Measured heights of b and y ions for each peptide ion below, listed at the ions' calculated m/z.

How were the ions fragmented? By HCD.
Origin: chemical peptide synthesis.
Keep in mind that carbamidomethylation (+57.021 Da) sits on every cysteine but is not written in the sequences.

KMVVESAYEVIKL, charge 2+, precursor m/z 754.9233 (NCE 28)
260.1427 Th, 13 [b2]
260.1969 Th, 100 [y2]
359.2112 Th, 23 [b3]
373.2809 Th, 23 [y3]
458.2795 Th, 23 [b4]
472.3493 Th, 6 [y4]
519.2523 Th, 6 [b9(2+)]
568.7864 Th, 10 [b10(2+)]
587.3221 Th, 13 [b5]
745.3913 Th, 15 [b7]
835.4924 Th, 8 [y7]
908.4546 Th, 15 [b8]
922.5244 Th, 21 [y8]
1037.4972 Th, 50 [b9]
1051.5670 Th, 31 [y9]
1136.5657 Th, 67 [b10]
1150.6354 Th, 35 [y10]
1249.6497 Th, 79 [b11]
1380.7443 Th, 10 [y12]

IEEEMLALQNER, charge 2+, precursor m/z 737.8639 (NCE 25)
175.1190 Th, 23 [y1]
243.1339 Th, 46 [b2]
304.1616 Th, 3 [y2]
372.1765 Th, 14 [b3]
418.2045 Th, 17 [y3]
501.2191 Th, 20 [b4]
546.2631 Th, 40 [y4]
632.2596 Th, 23 [b5]
659.3471 Th, 57 [y5]
730.3842 Th, 100 [y6]
745.3437 Th, 11 [b6]
816.3808 Th, 17 [b7]
843.4683 Th, 66 [y7]
929.4648 Th, 3 [b8]
974.5088 Th, 34 [y8]
1103.5514 Th, 29 [y9]
1232.5940 Th, 40 [y10]

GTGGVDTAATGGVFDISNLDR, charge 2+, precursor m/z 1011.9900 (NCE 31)
159.0764 Th, 6 [b2]
175.1190 Th, 35 [y1]
216.0979 Th, 3 [b3]
273.1194 Th, 19 [b4]
290.1459 Th, 10 [y2]
372.1878 Th, 13 [b5]
403.2299 Th, 6 [y3]
487.2147 Th, 6 [b6]
517.2729 Th, 7 [y4]
588.2624 Th, 6 [b7]
604.3049 Th, 30 [y5]
659.2995 Th, 6 [b8]
717.3890 Th, 62 [y6]
730.3366 Th, 7 [b9]
832.4159 Th, 22 [y7]
979.4843 Th, 46 [y8]
1078.5527 Th, 13 [y9]
1135.5742 Th, 37 [y10]
1192.5957 Th, 95 [y11]
1293.6433 Th, 91 [y12]
1364.6804 Th, 100 [y13]
1435.7175 Th, 52 [y14]
1536.7653 Th, 24 [y15]
1651.7922 Th, 31 [y16]

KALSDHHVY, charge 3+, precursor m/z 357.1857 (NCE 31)
182.0812 Th, 100 [y1]
200.1394 Th, 4 [b2]
278.1373 Th, 5 [y4(2+)]
281.1496 Th, 12 [y2]
313.2234 Th, 4 [b3]
326.6743 Th, 2 [b6(2+)]
335.6508 Th, 1 [y5(2+)]
379.1668 Th, 11 [y6(2+)]
395.2037 Th, 21 [b7(2+)]
400.2554 Th, 4 [b4]
418.2085 Th, 19 [y3]
435.7089 Th, 10 [y7(2+)]
444.7379 Th, 2 [b8(2+)]
471.2274 Th, 7 [y8(2+)]
515.2824 Th, 8 [b5]
555.2674 Th, 12 [y4]
652.3413 Th, 45 [b6]
670.2944 Th, 3 [y5]
757.3264 Th, 19 [y6]
789.4002 Th, 4 [b7]
870.4105 Th, 2 [y7]